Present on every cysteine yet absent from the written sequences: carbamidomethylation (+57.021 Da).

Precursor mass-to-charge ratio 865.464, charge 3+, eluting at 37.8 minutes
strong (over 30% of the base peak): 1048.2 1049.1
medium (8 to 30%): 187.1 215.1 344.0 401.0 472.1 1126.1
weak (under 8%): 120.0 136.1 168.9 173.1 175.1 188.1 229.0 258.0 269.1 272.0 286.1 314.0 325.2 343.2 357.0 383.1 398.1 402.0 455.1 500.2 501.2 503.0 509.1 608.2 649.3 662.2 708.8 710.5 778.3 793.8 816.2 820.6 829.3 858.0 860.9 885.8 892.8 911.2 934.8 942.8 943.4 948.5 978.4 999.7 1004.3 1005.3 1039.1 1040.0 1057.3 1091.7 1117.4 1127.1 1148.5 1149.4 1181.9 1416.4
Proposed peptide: DVEGVPLNLAVAHMGITVFQNITR
Assignment confidence: firm, 99%
PTMs: none
Formula: C115H188N32O34S
Intensity explained: 58%
Backbone bonds with an ion: 13 of 23
From protein: Moesin/ezrin/radixin homolog 1 (Cdep, A8JQT5)
Organism: Drosophila melanogaster
Fragment matches: 120.0 imm(F), 175.1 y1, 187.1 a2, 215.1 b2, 258.0 y2-H2O, 344.0 b3, 383.1 b4-H2O, 401.0 b4, 402.0 b4 iso1, 472.1 a5, 500.2 b5, 503.0 y4, 708.8 y12^2, 778.3 y6, 793.8 y14^2, 829.3 y15^2, 885.8 y16^2, 978.4 y8, 1048.2 y19^2, 1126.1 y21^2, 1148.5 y10, 1149.4 y10 iso1

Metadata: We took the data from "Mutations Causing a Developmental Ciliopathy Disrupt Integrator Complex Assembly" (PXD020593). Species in the dataset: Drosophila melanogaster and Homo sapiens. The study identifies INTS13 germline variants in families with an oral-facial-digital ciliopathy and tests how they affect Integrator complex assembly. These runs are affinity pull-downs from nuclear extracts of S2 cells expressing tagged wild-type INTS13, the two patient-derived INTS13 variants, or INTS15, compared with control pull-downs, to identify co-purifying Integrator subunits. The protein sample was treated with trypsin for digestion. The peptides were measured on Orbitrap Fusion. Fragment tolerance: 0.5 m/z.